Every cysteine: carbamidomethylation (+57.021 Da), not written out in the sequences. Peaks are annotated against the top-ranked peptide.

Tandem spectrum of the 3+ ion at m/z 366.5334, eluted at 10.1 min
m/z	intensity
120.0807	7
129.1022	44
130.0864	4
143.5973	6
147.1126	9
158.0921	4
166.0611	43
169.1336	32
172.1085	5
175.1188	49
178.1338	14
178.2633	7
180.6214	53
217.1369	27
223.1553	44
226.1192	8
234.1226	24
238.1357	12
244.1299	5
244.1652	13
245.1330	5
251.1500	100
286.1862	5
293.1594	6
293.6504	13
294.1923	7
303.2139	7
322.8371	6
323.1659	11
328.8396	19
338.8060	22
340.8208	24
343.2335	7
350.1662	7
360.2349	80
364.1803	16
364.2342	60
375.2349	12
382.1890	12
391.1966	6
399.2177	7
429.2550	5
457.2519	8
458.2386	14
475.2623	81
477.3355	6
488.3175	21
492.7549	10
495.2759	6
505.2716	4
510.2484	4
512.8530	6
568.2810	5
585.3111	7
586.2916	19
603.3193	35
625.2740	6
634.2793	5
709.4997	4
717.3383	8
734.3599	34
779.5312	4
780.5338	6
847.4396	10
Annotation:
- 175.1188: y1
- 303.2139: y2
- 360.2349: y3
- 180.6214: y3++
- 475.2623: y4
- 238.1357: y4++
- 603.3193: y5
- 734.3599: y6
- 847.4396: y7
- 492.7549: y8++
- 328.8396: y8+++
- 251.1500: b2
- 364.2342: b3
- 495.2759: b4
- 158.0921: y1-NH3
- 286.1862: y2-NH3
- 143.5973: y2-NH3++
- 172.1085: y3-NH3++
- 457.2519: y4-H2O
- 458.2386: y4-NH3
- 586.2916: y5-NH3
- 293.6504: y5-NH3++
- 717.3383: y6-NH3
- 223.1553: a2
- 217.1369: int(LM-CO)
- 245.1330: int(LM)
- 382.1890: int(HLM)
- 510.2484: int(HLMQ)
Top hit: IHLMQN[Deamidated]GKR
Probability: 0.99
Other candidates: none found
PTMs: deamidation on N6
Elemental formula: C46H80N16O13S
Cleavages seen: 8 of 8
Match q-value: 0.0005

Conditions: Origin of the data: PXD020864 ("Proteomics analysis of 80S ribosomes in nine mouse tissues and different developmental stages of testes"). The origin of the sample is Mus musculus. Recorded for this sample: material: brain; time: adult; extract: 80S ribosome (monosome) proteins. Proteolysis: trypsin. Setup: Orbitrap Fusion Lumos, HCD.